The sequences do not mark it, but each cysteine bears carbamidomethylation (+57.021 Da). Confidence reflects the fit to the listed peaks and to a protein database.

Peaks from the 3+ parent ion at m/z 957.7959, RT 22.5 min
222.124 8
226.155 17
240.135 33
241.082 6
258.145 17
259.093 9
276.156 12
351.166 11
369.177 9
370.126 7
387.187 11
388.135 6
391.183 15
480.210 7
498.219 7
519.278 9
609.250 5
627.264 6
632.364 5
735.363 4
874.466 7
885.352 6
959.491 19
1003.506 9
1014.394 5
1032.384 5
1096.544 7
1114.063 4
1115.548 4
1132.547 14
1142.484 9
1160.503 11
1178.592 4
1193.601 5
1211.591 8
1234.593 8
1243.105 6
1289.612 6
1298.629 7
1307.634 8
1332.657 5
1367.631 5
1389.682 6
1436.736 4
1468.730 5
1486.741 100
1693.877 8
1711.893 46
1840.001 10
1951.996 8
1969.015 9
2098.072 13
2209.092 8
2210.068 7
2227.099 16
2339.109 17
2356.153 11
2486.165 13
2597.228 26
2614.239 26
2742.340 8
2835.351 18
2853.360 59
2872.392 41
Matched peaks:
276.156: y2 +EK
391.183: y3 +D
519.278: y4 +K
632.364: y5 +L
874.466: y7 +NQ
1003.506: y8 +E
1132.547: y9 +E
1332.657: y11 +SI
1389.682: y12 +G
1486.741: y13 +P
1711.893: y15 +PK
1840.001: y16 +K
1969.015: y17 +E
2098.072: y18 +E
2227.099: y19 +E
1114.063: y19++
2356.153: y20 +E
1178.592: y20++
1243.105: y21++ +E
2614.239: y22 +E
1307.634: y22++
2742.340: y23 +K
258.145: b2 +EK
387.187: b3 +E
1160.503: b9
1298.629: b22++
1468.730: y13-H2O
735.363: y13-NH3++
1693.877: y15-H2O
1951.996: y17-NH3
2209.092: y19-H2O
2210.068: y19-NH3
2339.109: y20-NH3
1234.593: y21-NH3++
2597.228: y22-NH3
240.135: b2-H2O
369.177: b3-H2O
498.219: b4-H2O
627.264: b5-H2O
885.352: b7-H2O
1014.394: b8-H2O
1142.484: b9-H2O
1367.631: b11-H2O
1289.612: b22-H2O++
226.155: internal KP
241.082: internal EE-H2O
259.093: internal EE
370.126: internal EEE-H2O
388.135: internal EEE
Putative IDs:
- EKEEEEEEKPKPGSIEENQLKDEK (99%)
Mods: none
Monoisotopic mass: 2870.3669 Da
Share of listed intensity explained: 74%
Order not shown by the fragments: P10-K11, S14-I15, N18-Q19, E23-K24

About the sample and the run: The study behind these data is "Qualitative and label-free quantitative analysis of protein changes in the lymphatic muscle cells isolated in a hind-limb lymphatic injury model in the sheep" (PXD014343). Species: Ovis aries. Conditions of this sample: material: primary lymphatic muscle cells (cultured); medium: DMEM high glucose with 10% fetal bovine serum; pooling: cells pooled from three sheep by leg of origin. The peptides result from digestion with trypsin. Data acquired on Q Exactive.